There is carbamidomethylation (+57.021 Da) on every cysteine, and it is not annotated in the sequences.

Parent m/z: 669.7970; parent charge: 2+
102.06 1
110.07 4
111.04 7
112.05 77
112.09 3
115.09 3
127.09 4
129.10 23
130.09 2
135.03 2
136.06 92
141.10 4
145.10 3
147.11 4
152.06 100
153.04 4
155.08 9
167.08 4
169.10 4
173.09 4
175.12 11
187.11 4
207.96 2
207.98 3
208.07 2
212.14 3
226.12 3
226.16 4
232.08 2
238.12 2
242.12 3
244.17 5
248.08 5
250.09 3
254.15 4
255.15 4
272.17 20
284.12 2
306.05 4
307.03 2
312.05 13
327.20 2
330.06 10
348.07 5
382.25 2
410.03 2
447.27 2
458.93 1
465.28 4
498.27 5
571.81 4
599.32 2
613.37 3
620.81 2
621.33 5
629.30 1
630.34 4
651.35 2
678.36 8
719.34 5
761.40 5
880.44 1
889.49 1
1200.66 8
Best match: GPVKT[+79.9663]PT[+79.9663]PEPR, 0.90
Chemical formula: C52H89N15O22P2 | Monoisotopic mass: 1337.5782 Da | Mass error: +0.9 ppm | Source protein: DUF4045 domain-containing protein (NCU00219, Q7RXK8) | Organism: Neurospora crassa | Order taken from the database: G1-P2, T5-T7, P8-E9
Marked peaks: 175.12 y1; 272.17 y2; 498.27 y4; 155.08 b2; 254.15 b3; 382.25 b4; 255.15 y2-NH3; 678.36 y6-H3PO4; 465.28 b5-H3PO4; 127.09 a2; 226.16 a3; 620.81 p-H3PO4 2+; 102.06 imm. E; 112.09 imm. R-NH3

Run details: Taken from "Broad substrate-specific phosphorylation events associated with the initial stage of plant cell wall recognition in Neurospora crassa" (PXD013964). Organism: Neurospora crassa. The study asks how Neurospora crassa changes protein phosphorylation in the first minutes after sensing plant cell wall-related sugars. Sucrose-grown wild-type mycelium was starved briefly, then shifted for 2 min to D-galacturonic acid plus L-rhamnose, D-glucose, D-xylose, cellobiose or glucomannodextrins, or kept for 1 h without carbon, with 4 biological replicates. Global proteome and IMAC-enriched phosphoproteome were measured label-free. Sample details: strain: FGSC 2489; genotype: wild type; medium: Vogel's salts, pre-grown on 2% sucrose; treatment: D-xylose; dose: 2 mM; time: 2 minute; extract: IMAC phosphopeptide enrichment. Protease used: trypsin. Acquired on Q Exactive.